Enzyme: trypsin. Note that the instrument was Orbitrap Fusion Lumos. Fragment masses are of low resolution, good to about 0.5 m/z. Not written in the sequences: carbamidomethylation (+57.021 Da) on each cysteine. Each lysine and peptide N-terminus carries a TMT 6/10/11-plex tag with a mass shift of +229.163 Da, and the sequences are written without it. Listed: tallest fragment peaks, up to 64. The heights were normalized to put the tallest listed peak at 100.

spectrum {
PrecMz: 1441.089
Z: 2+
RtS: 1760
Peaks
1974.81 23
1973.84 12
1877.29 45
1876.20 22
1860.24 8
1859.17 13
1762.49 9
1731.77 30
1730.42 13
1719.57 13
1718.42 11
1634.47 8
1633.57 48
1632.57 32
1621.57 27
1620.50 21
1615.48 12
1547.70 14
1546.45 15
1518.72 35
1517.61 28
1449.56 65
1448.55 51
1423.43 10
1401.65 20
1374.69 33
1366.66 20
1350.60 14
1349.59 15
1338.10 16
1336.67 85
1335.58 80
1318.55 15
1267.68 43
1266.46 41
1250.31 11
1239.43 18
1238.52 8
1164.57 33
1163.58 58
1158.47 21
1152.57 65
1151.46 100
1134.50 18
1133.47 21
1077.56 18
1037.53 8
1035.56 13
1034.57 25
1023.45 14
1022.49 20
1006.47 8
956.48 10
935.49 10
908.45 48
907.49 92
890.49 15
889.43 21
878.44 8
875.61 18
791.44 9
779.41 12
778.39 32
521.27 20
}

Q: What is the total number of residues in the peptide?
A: 24 amino acid residues.

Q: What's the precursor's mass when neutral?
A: Result 2880.163 Da; calc: (m/z − 1.00728) × 2.

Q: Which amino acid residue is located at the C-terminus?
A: Arginine (R)

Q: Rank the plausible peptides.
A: {"LSSNCSGVEGDVT(ph)DEDEGAEMSQR": "99%"}

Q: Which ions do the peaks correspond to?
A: 521.27 = y4 | 778.39 = y7 | 779.41 = y7 isotope | 791.44 = b5 | 875.61 = y16-98^2+ | 878.44 = b6 | 889.43 = y8-18 | 907.49 = y8 | 908.45 = y8 isotope | 935.49 = b7 | 1006.47 = a8 | 1022.49 = y9 | 1023.45 = y9 isotope | 1034.57 = b8 | 1035.56 = b8 isotope | 1133.47 = y10-18 | 1151.46 = y10 | 1152.57 = y10 isotope | 1163.58 = b9 | 1164.57 = b9 isotope | 1266.46 = y11 | 1318.55 = b11-17 | 1335.58 = b11 | 1349.59 = y12-98 | 1350.60 = y12-98 isotope | 1448.55 = y13-98 | 1517.61 = b13-98 | 1974.81 = b16